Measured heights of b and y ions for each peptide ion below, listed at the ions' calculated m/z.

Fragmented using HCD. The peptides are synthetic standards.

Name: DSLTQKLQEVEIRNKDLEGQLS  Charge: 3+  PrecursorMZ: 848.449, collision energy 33
(106.050 0.29) <y1>
(203.066 0.76) <b2>
(219.134 1.00) <y2>
(316.150 0.53) <b3>
(417.198 0.82) <b4>
(522.272 0.29) <b9++>
(545.257 0.18) <b5>
(673.352 0.18) <b6>
(770.920 0.35) <b13++>
(786.436 0.71) <b7>
(891.989 0.35) <b15++>
(914.494 0.29) <b8>
(935.997 0.47) <y16++>
(949.503 0.82) <b16++>
(1000.045 0.35) <y17++>
(1006.045 0.71) <b17++>
(1043.537 0.29) <b9>
(1070.566 0.53) <b18++>
(1099.077 0.53) <b19++>
(1114.598 0.35) <y19++>
(1163.106 0.41) <b20++>

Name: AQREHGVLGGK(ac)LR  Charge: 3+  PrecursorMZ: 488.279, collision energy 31
(175.119 0.05) <y1>
(200.103 0.01) <b2>
(286.679 0.01) <y5++>
(288.203 0.02) <y2>
(311.656 0.13) <b5++>
(340.167 1.00) <b6++>
(343.221 0.06) <y6++>
(356.204 0.01) <b3>
(389.701 0.53) <b7++>
(446.243 0.10) <b8++>
(458.309 0.01) <y3>
(474.754 0.02) <b9++>
(485.247 0.03) <b4>
(489.796 0.01) <y9++>
(515.330 0.12) <y4>
(572.352 0.88) <y5>
(588.318 0.01) <b11++>
(622.306 0.09) <b5>
(632.368 0.05) <y11++>
(679.327 0.20) <b6>
(685.436 0.73) <y6>
(696.397 0.03) <y12++>
(778.395 0.13) <b7>
(784.504 0.07) <y7>
(841.525 0.11) <y8>
(891.480 0.01) <b8>

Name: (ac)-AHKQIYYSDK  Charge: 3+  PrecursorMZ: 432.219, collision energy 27
(147.113 0.21) <y1>
(251.114 0.14) <b2>
(254.137 0.03) <b4++>
(256.621 0.03) <y4++>
(262.140 0.13) <y2>
(310.679 0.15) <b5++>
(338.153 0.11) <y5++>
(349.172 0.40) <y3>
(379.209 0.23) <b3>
(392.211 0.15) <b6++>
(394.695 0.02) <y6++>
(473.743 0.05) <b7++>
(507.267 0.29) <b4>
(512.235 1.00) <y4>
(517.259 0.02) <b8++>
(522.772 0.13) <y8++>
(574.772 0.15) <b9++>
(591.301 0.19) <y9++>
(620.352 0.21) <b5>
(675.298 0.58) <y5>
(783.415 0.09) <b6>
(788.383 0.07) <y6>
(916.441 0.04) <y7>

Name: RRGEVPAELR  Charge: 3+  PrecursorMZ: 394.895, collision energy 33
(157.108 0.09) <b2++>
(175.119 0.72) <y1>
(185.619 0.04) <b3++>
(250.140 0.88) <b4++>
(288.203 0.82) <y2>
(293.171 0.33) <y5++>
(299.675 0.19) <b5++>
(348.201 0.17) <b6++>
(383.720 0.30) <b7++>
(417.246 0.14) <y3>
(448.241 1.00) <b8++>
(488.283 0.51) <y4>
(499.274 0.06) <b4>
(504.783 0.05) <b9++>
(513.788 0.14) <y9++>
(585.336 0.98) <y5>
(598.342 0.06) <b5>
(684.404 0.13) <y6>
(870.468 0.06) <y8>
(895.474 0.05) <b8>

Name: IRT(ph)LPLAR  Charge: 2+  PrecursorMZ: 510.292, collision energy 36
(175.119 1.00) <y1>
(246.156 0.11) <y2>
(270.192 0.24) <b2>
(359.240 0.03) <y3>
(451.206 0.12) <b3>
(453.750 0.09) <y7++>
(456.293 0.74) <y4>
(569.377 0.69) <y5>
(774.427 0.07) <b6>